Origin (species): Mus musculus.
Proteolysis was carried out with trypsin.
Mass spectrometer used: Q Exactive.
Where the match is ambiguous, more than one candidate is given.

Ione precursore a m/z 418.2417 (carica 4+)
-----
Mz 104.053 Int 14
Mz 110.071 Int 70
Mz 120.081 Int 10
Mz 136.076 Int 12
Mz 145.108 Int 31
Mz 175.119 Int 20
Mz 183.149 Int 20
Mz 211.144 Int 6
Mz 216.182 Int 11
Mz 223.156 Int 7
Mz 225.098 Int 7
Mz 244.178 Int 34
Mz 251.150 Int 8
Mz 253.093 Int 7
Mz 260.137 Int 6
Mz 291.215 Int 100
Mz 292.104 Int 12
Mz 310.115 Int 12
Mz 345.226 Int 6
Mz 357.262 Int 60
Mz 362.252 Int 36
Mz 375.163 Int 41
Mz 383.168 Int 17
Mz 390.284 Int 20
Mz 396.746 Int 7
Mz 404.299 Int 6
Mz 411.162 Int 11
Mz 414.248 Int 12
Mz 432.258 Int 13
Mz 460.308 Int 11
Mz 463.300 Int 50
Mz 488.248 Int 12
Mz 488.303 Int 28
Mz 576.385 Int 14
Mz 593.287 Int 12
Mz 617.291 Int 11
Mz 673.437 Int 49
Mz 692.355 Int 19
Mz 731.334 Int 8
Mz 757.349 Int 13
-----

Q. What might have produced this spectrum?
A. [+144.1021]-VIMVTGDHPITAK[+144.1021] (0.99)

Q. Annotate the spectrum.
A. [(104.053, "immonium M"), (110.071, "immonium H"), (145.108, "whole tag"), (183.149, "internal-PI-CO"), (211.144, "internal-PI"), (216.182, "a1"), (225.098, "internal-DH-CO"), (244.178, "b1"), (253.093, "internal-DH"), (291.215, "y1"), (310.115, "internal-GDH"), (345.226, "y2-NH3"), (357.262, "b2"), (362.252, "y2"), (396.746, "y6-H2O++"), (411.162, "internal-TGDH"), (460.308, "a3"), (463.300, "y3"), (488.303, "b3"), (576.385, "y4"), (673.437, "y5")]

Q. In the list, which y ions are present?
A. y1, y2, y3, y4 and y5.

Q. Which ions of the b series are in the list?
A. b1, b2 and b3.

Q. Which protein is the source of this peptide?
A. Sodium/potassium-transporting ATPase subunit alpha-1 (Atp1a1, Q8VDN2), residues 613 to 625 (shared; other genes: 5).